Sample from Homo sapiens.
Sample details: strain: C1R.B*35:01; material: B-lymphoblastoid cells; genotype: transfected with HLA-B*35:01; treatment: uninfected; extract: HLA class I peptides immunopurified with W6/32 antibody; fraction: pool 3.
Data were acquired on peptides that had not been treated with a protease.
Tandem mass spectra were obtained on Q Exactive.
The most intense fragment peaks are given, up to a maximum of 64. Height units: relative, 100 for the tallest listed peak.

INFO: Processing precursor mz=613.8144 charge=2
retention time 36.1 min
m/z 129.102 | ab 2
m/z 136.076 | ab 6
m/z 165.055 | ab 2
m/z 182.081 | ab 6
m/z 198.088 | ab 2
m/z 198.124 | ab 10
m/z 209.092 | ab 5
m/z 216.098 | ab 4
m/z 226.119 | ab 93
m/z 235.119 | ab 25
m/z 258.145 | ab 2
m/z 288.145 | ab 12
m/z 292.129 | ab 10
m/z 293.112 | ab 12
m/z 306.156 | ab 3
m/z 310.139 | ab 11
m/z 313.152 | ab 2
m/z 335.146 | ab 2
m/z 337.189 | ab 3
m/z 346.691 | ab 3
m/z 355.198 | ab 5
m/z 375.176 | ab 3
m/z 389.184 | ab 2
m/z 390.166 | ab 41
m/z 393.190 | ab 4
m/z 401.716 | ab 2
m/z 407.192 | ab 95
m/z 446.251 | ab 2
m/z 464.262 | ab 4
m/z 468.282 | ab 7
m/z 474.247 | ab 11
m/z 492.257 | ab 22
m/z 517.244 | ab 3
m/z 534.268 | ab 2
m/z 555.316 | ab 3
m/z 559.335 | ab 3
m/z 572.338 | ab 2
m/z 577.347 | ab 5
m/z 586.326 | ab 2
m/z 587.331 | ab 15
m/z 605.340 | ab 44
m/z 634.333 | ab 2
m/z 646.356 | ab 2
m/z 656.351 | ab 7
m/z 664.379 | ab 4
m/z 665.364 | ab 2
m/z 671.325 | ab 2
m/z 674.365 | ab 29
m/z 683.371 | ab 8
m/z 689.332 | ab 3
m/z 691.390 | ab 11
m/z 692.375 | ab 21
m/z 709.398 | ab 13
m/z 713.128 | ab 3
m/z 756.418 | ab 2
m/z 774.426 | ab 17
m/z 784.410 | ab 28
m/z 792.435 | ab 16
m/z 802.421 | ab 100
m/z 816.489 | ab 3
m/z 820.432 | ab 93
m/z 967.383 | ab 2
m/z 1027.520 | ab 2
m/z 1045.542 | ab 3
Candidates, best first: {"HPASVLSQPQY": "very strong"}
Modified residues: none | Matched intensity: 85% | Bonds covered: 9 of 10 | From protein: 3'-5' RNA helicase YTHDC2 (YTHDC2, Q9H6S0) | Protein positions: 1004-1014 | Species: Homo sapiens | Observed mass: 1225.614 Da
Assignments:
m/z 129.102 | ab 2 | ion ?
m/z 136.076 | ab 6 | ion imm. Y
m/z 165.055 | ab 2 | ion ?
m/z 182.081 | ab 6 | ion y1
m/z 198.088 | ab 2 | ion SQ-18 internal
m/z 198.124 | ab 10 | ion QP-28 internal
m/z 209.092 | ab 5 | ion ?
m/z 216.098 | ab 4 | ion SQ internal
m/z 226.119 | ab 93 | ion QP internal
m/z 235.119 | ab 25 | ion b2
m/z 258.145 | ab 2 | ion ASV internal
m/z 288.145 | ab 12 | ion b3-18
m/z 292.129 | ab 10 | ion y2-18
m/z 293.112 | ab 12 | ion y2-17
m/z 306.156 | ab 3 | ion b3
m/z 310.139 | ab 11 | ion y2
m/z 313.152 | ab 2 | ion SQP internal
m/z 335.146 | ab 2 | ion ?
m/z 337.189 | ab 3 | ion ?
m/z 346.691 | ab 3 | ion b7^2
m/z 355.198 | ab 5 | ion PASV internal
m/z 375.176 | ab 3 | ion b4-18
m/z 389.184 | ab 2 | ion y3-18
m/z 390.166 | ab 41 | ion y3-17
m/z 393.190 | ab 4 | ion b4
m/z 401.716 | ab 2 | ion b8-18^2
m/z 407.192 | ab 95 | ion y3
m/z 446.251 | ab 2 | ion ?
m/z 464.262 | ab 4 | ion a5
m/z 468.282 | ab 7 | ion PASVL internal
m/z 474.247 | ab 11 | ion b5-18
m/z 492.257 | ab 22 | ion b5
m/z 517.244 | ab 3 | ion y4-18
m/z 534.268 | ab 2 | ion ?
m/z 555.316 | ab 3 | ion PASVLS internal
m/z 559.335 | ab 3 | ion ?
m/z 572.338 | ab 2 | ion ?
m/z 577.347 | ab 5 | ion a6
m/z 586.326 | ab 2 | ion ?
m/z 587.331 | ab 15 | ion b6-18
m/z 605.340 | ab 44 | ion b6
m/z 634.333 | ab 2 | ion ?
m/z 646.356 | ab 2 | ion ?
m/z 656.351 | ab 7 | ion ?
m/z 664.379 | ab 4 | ion a7
m/z 665.364 | ab 2 | ion ?
m/z 671.325 | ab 2 | ion ?
m/z 674.365 | ab 29 | ion b7-18
m/z 683.371 | ab 8 | ion ?
m/z 689.332 | ab 3 | ion ?
m/z 691.390 | ab 11 | ion ?
m/z 692.375 | ab 21 | ion b7
m/z 709.398 | ab 13 | ion ?
m/z 713.128 | ab 3 | ion ?
m/z 756.418 | ab 2 | ion ?
m/z 774.426 | ab 17 | ion ?
m/z 784.410 | ab 28 | ion ?
m/z 792.435 | ab 16 | ion a8
m/z 802.421 | ab 100 | ion b8-18
m/z 816.489 | ab 3 | ion ?
m/z 820.432 | ab 93 | ion b8
m/z 967.383 | ab 2 | ion ?
m/z 1027.520 | ab 2 | ion ?
m/z 1045.542 | ab 3 | ion b10